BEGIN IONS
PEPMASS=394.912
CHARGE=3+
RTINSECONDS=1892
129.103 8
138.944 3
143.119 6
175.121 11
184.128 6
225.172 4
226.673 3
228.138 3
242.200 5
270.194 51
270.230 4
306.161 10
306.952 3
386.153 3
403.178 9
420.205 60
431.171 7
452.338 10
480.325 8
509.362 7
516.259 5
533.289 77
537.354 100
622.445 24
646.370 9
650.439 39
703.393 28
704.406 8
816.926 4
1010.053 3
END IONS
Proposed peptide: RLPLGLLNMR
Confidence: 99%
PTMs: none
Formula: C52H95N17O12S
Monoisotopic mass: 1181.7067 Da
Share of listed intensity explained: 86%
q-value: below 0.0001
From protein: Glycerol-3-phosphate dehydrogenase (C3Y92_12695, A0A4P6HLH1)
Location: 490-499
Precursor neutral mass: 1181.714 Da
Residues whose order the peaks leave open: R1-L2
Explained peaks: 175.12 -> y1, 184.13 -> b3++, 228.14 -> internal-LN, 242.20 -> a2, 270.19 -> b2, 306.16 -> y2, 403.18 -> y3-NH3, 420.21 -> y3, 509.36 -> a5, 516.26 -> y4-NH3, 533.29 -> y4, 537.35 -> b5, 622.45 -> a6, 646.37 -> y5, 650.44 -> b6, 703.39 -> y6

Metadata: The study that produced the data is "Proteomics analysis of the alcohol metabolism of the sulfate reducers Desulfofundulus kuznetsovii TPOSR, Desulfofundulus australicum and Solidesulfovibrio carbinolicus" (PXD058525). Sample conditions: material: cells; genotype: wild type; treatment: electron donor: methanol; dose: 20 mM; medium: sulfate basal medium with cobalt and vitamin B12; time: mid-exponential phase. Digestion protease: trypsin. Setup: Orbitrap Exploris 480, HCD.